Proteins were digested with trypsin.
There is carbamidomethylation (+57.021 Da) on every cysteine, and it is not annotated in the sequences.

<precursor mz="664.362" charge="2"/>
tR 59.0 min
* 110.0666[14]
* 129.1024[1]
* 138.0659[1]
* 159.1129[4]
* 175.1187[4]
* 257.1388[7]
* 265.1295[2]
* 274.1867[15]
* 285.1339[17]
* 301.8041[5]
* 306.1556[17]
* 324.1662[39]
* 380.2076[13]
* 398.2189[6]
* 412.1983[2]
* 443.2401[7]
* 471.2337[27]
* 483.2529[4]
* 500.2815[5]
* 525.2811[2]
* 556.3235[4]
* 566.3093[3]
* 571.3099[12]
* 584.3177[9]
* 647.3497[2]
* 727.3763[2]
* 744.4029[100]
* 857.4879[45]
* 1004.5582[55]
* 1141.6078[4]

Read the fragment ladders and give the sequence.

A precursor at m/z 664.362 with charge 2+ means a neutral mass of 1326.709 Da.

The y ladder begins at 19.018 (water plus a proton) and is read from the C-terminus:
y1 175.1187: +156.1009 = R
y2 274.1867: +99.0680 = V
y4 500.2815: +226.0948 = a gap that fits E + P (order open)
y5 647.3497: +147.0682 = F
y6 744.4029: +97.0532 = P
y7 857.4879: +113.0850 = L/I
y8 1004.5582: +147.0703 = F
y9 1141.6078: +137.0496 = H
Going from the last y ion to the whole peptide (MH+): 186.11 = a gap that fits S + V (order open)

b ions read from the N-terminal end; the starting point is a proton (1.007):
b? 324.1662: +323.1589 = residues not identified by this step
b? 471.2337: +147.0675 = F
b? 584.3177: +113.0840 = L/I

Together the steps give <186.11>HFLPF<226.0948>VR, with each open stretch written as its mass. I and L are not distinguished.

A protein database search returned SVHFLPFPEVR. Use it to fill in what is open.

The gap of 186.11 is SV, calculated 186.100.
The gap of 226.0948 is PE, calculated 226.095.
Total: 1326.708 Da calculated, 1326.709 Da from the precursor.

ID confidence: 99%
Assignments: 159.1129: a_2+, 175.1187: y_1+, 257.1388: HF-CO internal, 274.1867: y_2+, 285.1339: HF internal, 306.1556: b_3-H2O+, 324.1662: b_3+, 398.2189: HFL internal, 443.2401: a_4+, 471.2337: b_4+, 483.2529: y_4-NH3+, 500.2815: y_4+, 556.3235: a_5+, 566.3093: b_5-H2O+, 571.3099: y_9++, 584.3177: b_5+, 647.3497: y_5+, 727.3763: y_6-NH3+, 744.4029: y_6+, 857.4879: y_7+, 1004.5582: y_8+, 1141.6078: y_9+